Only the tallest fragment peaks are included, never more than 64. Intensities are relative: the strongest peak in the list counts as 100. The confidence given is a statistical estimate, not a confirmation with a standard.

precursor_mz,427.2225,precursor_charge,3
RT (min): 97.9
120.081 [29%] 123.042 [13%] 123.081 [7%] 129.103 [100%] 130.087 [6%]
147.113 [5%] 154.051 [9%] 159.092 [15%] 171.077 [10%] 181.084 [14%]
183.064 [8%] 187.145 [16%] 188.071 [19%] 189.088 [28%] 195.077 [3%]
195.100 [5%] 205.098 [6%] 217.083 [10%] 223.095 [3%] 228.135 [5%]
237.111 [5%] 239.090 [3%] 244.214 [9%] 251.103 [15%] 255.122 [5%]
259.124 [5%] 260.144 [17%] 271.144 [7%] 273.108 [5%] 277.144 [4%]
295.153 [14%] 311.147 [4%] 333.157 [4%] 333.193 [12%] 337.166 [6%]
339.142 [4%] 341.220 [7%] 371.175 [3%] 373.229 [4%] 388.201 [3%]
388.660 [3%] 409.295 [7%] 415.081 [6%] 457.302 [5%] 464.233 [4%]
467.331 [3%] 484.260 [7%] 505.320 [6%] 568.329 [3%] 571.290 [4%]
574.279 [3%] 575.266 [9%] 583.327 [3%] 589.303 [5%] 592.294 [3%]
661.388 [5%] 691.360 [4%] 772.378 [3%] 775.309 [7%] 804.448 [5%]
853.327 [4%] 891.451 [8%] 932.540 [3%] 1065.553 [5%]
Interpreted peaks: y1 +W (205.10) | y2 +K (333.19) | y3 +M (464.23) | y4 +Q (592.29) | y5 +V (691.36) | y6 +L (804.45) | y7 +K (932.54) | b2 +SE (217.08) | b5 +MKL (589.30) | b5^2+ (295.15) | y4-H2O (574.28) | y4-NH3 (575.27) | b5-H2O (571.29) | a2 (189.09) | internal LVQ (341.22) | internal MKL (373.23) | internal QMK (388.20) | W immonium (159.09)
Potential peptides:
- SEMKLVQMKW, 99%
Mods: none | Monoisotopic mass: 1278.6465 Da | Precursor error: -0.6 ppm | From protein: Mediator of RNA polymerase II transcription subunit 24 (MED24, O75448) | Observed mass: 1278.646 Da

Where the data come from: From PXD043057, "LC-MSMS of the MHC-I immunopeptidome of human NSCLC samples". The biological material was derived from Homo sapiens. Protease digestion: not performed. Instrument = orbitrap.